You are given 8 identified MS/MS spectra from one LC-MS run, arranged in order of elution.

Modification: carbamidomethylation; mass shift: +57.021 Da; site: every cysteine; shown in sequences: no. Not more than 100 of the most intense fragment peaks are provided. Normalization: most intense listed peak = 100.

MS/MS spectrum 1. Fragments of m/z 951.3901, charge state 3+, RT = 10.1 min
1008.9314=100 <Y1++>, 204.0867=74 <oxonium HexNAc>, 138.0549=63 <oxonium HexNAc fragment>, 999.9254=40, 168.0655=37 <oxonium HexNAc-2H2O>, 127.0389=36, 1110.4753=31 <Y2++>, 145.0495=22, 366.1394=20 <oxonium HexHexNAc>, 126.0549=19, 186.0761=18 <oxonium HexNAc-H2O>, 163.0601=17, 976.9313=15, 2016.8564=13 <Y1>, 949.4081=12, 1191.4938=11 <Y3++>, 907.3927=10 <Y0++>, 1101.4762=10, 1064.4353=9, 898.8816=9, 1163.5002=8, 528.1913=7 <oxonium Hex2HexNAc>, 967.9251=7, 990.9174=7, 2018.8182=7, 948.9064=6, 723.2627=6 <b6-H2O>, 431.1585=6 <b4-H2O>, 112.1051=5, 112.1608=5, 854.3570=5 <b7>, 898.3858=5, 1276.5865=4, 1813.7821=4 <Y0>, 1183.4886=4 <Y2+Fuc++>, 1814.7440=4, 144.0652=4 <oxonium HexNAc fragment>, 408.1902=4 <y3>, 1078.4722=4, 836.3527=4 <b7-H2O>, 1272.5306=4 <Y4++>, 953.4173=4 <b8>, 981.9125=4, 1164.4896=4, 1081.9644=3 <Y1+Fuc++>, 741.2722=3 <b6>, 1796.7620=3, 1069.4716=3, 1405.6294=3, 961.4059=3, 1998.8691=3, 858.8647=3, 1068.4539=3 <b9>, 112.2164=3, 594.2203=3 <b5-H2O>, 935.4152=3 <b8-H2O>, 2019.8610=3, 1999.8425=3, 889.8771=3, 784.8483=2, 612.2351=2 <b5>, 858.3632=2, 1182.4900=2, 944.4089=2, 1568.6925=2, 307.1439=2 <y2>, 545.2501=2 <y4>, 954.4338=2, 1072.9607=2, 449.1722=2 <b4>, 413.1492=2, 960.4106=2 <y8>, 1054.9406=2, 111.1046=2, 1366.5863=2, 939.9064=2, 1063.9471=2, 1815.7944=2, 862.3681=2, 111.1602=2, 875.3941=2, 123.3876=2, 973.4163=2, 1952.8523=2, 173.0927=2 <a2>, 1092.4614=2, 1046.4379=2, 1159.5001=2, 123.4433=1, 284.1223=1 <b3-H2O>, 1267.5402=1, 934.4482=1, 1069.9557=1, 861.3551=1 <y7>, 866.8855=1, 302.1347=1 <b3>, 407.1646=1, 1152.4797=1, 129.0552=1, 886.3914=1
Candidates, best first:
* EATM(+15.99)YEIVDSN(+1038.38)HTCK (0.90)
Chemical formula: C114H182N22O58S2 | Share of listed intensity explained: 57%

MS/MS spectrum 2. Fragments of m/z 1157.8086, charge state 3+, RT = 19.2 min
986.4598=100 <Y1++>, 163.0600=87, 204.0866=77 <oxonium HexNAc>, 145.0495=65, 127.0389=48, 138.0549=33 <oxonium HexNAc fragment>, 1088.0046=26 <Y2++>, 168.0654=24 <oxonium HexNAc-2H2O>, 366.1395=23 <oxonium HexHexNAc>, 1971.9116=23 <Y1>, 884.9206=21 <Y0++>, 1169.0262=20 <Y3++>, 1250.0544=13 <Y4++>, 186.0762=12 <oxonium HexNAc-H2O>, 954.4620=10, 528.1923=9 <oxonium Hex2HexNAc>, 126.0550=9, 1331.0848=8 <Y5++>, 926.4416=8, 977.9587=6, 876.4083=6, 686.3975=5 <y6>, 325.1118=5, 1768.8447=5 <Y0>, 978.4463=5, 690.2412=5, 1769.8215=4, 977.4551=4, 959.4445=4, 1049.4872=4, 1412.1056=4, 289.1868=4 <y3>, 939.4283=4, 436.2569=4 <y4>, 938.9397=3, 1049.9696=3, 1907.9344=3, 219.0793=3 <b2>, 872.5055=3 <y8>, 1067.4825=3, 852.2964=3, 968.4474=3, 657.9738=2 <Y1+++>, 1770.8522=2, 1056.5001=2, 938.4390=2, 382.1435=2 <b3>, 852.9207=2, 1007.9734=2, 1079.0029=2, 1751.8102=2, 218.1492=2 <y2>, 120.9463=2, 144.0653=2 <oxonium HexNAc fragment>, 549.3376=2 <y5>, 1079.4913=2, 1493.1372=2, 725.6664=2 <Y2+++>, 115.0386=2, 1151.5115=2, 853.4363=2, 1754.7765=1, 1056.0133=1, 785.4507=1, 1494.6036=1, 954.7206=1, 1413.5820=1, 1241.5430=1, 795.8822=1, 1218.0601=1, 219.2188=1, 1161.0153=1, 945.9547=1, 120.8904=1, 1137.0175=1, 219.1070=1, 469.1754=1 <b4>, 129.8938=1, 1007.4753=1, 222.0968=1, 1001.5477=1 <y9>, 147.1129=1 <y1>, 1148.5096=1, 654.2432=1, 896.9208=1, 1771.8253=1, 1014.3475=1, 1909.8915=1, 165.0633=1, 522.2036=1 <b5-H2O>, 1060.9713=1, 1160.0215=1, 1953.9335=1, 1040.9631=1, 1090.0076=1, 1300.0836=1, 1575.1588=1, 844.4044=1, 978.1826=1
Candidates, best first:
* AM(+15.99)YSANN(+1702.58)ESVHLFAAK (0.90)
Chemical formula: C141H223N23O75S | Share of listed intensity explained: 54%

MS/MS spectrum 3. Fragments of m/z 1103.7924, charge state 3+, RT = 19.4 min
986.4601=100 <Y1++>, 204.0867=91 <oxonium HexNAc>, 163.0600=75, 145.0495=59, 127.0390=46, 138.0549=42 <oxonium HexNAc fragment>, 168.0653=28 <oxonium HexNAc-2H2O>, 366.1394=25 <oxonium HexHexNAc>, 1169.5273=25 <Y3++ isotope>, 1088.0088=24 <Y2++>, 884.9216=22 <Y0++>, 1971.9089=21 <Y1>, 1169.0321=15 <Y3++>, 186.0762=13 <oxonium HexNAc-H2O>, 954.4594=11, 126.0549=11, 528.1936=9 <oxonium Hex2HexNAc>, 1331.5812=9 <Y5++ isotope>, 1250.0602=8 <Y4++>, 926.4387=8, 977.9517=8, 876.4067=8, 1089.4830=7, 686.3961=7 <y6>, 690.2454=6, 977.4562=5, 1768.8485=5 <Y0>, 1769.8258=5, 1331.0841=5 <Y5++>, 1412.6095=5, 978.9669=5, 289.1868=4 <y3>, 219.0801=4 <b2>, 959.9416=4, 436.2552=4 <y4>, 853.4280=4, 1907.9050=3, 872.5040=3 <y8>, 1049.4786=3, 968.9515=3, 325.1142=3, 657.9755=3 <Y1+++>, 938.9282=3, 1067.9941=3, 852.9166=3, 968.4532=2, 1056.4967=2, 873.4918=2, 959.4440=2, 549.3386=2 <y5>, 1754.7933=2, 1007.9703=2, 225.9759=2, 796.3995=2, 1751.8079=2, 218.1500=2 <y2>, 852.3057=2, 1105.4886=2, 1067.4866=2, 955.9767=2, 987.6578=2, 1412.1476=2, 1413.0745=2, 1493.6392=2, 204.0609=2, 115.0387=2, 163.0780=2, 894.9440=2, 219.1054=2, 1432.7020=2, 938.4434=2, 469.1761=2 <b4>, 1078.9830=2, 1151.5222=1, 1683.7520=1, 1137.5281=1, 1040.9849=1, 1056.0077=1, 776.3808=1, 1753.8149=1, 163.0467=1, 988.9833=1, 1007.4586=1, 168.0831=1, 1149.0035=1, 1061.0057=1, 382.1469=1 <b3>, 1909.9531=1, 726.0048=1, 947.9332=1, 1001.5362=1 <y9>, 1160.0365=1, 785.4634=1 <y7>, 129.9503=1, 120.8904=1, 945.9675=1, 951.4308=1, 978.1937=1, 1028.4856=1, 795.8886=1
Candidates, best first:
* AM(+15.99)YSANN(+1540.53)ESVHLFAAK (0.90)
Chemical formula: C135H213N23O70S | Share of listed intensity explained: 57%

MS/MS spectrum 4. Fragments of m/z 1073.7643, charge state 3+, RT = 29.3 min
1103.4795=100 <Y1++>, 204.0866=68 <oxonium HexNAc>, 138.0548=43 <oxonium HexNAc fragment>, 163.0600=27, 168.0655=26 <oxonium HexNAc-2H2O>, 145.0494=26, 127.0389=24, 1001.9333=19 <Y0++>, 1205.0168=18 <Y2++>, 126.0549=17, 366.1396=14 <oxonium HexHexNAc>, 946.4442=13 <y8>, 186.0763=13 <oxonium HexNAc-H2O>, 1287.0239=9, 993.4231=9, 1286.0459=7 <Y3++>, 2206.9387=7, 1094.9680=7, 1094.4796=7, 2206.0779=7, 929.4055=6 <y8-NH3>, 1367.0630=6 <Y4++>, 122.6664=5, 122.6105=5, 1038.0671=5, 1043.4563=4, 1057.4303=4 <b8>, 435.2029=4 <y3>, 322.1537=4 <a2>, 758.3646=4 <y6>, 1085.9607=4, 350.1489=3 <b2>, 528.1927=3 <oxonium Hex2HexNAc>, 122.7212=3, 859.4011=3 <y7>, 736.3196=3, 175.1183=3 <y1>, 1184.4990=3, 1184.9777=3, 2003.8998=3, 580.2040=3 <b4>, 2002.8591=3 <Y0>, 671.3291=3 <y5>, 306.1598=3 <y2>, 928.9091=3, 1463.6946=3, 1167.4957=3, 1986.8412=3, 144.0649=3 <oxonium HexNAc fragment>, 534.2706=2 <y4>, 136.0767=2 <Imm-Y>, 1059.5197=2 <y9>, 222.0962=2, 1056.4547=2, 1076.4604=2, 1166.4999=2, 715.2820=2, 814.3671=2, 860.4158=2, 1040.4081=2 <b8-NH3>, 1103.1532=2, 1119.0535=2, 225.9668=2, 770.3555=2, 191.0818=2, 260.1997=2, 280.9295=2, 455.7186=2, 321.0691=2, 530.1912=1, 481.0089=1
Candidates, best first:
* YWDDYSN(+1216.42)ISTSHVEMR (0.90)
Chemical formula: C133H199N25O65S | Share of listed intensity explained: 64%

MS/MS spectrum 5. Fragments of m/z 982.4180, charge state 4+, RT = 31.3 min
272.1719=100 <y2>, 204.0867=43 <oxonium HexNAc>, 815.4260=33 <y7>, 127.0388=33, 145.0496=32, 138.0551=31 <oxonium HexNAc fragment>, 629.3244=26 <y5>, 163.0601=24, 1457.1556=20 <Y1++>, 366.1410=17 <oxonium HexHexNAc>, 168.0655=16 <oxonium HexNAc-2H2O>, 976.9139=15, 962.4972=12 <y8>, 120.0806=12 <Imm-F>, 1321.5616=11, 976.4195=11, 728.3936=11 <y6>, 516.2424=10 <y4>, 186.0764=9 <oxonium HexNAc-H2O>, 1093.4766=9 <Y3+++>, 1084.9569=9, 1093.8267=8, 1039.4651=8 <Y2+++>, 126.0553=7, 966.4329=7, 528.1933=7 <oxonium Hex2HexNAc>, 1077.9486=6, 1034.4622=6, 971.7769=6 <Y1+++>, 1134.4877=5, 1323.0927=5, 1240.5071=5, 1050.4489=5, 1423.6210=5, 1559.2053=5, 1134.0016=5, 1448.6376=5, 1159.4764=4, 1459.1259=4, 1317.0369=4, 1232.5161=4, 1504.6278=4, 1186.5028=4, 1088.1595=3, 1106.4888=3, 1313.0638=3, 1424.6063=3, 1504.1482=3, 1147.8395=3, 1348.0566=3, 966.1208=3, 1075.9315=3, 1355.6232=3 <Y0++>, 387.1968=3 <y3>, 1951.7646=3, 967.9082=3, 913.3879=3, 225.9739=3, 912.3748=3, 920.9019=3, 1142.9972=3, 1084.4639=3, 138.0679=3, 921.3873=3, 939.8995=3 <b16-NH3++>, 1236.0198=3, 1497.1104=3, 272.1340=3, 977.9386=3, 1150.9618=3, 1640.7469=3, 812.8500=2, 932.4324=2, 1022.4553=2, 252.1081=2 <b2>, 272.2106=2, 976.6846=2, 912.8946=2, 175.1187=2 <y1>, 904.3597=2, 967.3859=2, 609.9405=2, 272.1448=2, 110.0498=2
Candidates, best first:
* HNN(+1216.42)GTQHIWESDSNQFSVIEDPR (0.90)
Chemical formula: C161H244N38O76 | Share of listed intensity explained: 54%

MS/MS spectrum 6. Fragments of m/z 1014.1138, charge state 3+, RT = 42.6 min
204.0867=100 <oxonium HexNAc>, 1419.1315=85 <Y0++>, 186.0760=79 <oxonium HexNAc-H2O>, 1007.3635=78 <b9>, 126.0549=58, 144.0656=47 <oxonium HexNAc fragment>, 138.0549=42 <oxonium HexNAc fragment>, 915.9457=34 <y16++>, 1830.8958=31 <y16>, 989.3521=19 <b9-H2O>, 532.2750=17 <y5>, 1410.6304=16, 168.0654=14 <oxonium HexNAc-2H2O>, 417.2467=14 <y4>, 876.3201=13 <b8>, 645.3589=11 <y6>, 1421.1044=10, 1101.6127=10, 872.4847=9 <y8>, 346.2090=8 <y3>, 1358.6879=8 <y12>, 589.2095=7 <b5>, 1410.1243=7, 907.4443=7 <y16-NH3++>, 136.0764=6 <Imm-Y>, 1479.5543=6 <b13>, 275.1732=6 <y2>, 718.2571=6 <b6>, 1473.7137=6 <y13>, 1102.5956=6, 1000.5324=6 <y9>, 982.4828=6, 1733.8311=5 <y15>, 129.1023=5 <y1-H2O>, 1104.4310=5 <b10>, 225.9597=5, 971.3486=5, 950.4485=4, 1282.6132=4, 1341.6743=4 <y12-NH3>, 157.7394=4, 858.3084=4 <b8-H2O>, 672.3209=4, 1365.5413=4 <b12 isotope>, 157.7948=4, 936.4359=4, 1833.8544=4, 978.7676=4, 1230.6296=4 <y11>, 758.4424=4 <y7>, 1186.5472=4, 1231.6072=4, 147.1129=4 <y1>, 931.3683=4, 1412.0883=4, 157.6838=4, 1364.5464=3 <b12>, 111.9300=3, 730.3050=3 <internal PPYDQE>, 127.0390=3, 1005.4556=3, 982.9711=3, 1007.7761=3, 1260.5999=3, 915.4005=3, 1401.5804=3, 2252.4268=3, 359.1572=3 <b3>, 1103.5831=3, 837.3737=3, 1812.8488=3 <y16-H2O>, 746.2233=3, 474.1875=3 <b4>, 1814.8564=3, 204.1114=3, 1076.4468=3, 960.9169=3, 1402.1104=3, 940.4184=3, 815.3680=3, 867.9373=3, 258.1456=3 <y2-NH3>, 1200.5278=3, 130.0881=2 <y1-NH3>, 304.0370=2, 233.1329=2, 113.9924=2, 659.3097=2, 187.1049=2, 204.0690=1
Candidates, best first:
* KDDDDEGTMPPYDQETQNLIDAAQK with O-linked sugar of composition HexNAc1 (+203.079 Da) (unlocalised) (0.90)

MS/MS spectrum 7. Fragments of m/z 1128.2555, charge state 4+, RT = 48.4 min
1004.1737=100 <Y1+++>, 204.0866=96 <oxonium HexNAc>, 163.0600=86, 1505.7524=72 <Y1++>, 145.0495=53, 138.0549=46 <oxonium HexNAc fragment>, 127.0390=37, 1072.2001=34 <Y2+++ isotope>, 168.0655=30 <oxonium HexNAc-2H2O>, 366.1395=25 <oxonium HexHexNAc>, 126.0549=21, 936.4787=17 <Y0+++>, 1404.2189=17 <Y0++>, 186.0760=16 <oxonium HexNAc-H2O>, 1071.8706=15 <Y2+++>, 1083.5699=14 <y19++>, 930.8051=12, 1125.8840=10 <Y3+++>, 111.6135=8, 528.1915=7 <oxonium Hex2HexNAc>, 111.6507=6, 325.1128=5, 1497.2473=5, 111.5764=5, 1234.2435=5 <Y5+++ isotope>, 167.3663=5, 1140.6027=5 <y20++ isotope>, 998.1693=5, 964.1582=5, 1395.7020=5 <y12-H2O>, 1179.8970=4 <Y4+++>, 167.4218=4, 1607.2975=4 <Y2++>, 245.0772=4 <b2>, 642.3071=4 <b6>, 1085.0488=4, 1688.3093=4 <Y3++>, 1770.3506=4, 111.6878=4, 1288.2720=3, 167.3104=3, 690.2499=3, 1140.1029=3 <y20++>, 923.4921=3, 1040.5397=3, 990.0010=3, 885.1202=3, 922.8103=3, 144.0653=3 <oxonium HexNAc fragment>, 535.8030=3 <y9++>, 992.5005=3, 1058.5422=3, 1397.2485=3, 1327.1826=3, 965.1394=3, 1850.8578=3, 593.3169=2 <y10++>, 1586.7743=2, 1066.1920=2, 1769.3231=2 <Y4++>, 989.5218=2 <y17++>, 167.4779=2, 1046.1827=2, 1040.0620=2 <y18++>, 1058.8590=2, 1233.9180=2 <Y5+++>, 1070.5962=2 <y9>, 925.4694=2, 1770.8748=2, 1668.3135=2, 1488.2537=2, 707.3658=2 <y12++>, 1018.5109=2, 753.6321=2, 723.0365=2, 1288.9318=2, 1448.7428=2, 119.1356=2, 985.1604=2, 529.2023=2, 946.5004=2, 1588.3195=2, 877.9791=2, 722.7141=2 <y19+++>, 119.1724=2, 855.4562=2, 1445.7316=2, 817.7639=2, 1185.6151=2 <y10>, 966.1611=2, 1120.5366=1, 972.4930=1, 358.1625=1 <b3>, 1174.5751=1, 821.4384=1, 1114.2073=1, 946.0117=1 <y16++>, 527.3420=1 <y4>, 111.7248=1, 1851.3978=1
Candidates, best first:
* DEIGN(+1702.58)ISTSHLQVLDDSVEVEVRPR (0.90)
Chemical formula: C182H301N37O94 | Share of listed intensity explained: 61%

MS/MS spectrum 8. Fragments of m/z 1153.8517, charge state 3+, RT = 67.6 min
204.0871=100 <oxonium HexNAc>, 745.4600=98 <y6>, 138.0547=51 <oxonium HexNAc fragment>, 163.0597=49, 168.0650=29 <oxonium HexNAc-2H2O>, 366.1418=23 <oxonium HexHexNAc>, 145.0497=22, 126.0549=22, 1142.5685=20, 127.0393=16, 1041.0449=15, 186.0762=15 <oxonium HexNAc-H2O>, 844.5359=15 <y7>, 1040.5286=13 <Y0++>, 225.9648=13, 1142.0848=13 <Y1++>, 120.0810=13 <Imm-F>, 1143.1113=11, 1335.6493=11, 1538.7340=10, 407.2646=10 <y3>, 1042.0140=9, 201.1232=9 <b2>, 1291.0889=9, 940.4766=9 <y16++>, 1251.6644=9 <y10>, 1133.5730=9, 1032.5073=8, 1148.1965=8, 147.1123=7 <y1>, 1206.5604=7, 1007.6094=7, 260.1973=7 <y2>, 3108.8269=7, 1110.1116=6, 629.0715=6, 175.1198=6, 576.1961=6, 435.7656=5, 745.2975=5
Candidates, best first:
* SILGN(+1378.48)DTQDEYVPLQFLK selected as M+1 (0.90)
Chemical formula: C146H232N24O71 | Share of listed intensity explained: 59%

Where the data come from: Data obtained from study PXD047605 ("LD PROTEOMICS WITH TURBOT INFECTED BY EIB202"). Sample source (organism): Scophthalmus maximus. Conditions of this sample: material: liver lipid droplets; time: 48 hours post-injection; treatment: PBS injection (control). The digesting enzyme was trypsin. Run on Q Exactive HF, fragmented with HCD.